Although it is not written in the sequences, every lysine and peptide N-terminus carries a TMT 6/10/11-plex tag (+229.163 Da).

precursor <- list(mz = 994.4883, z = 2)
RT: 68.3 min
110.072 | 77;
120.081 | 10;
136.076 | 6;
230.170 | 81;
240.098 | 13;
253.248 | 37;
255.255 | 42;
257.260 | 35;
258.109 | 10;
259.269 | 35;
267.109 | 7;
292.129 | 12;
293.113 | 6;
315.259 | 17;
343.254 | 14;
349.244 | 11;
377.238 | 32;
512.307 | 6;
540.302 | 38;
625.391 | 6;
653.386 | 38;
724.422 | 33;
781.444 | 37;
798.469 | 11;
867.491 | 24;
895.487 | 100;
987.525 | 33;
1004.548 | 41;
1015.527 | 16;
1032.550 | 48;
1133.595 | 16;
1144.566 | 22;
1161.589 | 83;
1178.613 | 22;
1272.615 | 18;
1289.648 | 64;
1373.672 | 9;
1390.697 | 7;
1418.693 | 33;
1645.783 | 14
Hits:
1) FYLAGNHEQEFLQY - 99%
Modified residues: only the fixed ones
Molecular formula: C91[13C]4H131N20[15N]O26
Calculated mass: 1986.9679 Da
Precursor mass error: -2.9 ppm
Share of listed intensity explained: 77%
Bonds covered: 10 of 13
Observed mass: 1986.962 Da
Specificity: one end was not made by the enzyme
Order not fixed by the main ion series: F11-Y14
Matched peaks:
m/z 110.072: imm. H
m/z 120.081: imm. F
m/z 136.076: imm. Y
m/z 230.170: cleaved tag
m/z 240.098: internal EQ-H2O
m/z 258.109: internal EQ
m/z 267.109: internal HE
m/z 292.129: y2-H2O
m/z 293.113: y2-NH3
m/z 349.244: a1
m/z 377.238: b1
m/z 512.307: a2
m/z 540.302: b2
m/z 625.391: a3
m/z 653.386: b3
m/z 724.422: b4
m/z 781.444: b5
m/z 867.491: a6
m/z 895.487: b6
m/z 1004.548: a7
m/z 1015.527: b7-NH3
m/z 1032.550: b7
m/z 1133.595: a8
m/z 1144.566: b8-NH3
m/z 1161.589: b8
m/z 1272.615: b9-NH3
m/z 1289.648: b9
m/z 1390.697: a10
m/z 1418.693: b10

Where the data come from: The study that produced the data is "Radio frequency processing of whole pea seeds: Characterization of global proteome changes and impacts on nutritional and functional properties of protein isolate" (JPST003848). Species: Lathyrus oleraceus subsp. oleraceus. The sample: material: seed protein isolate. Enzyme used for proteolysis: trypsin. Analysis was carried out on Q Exactive.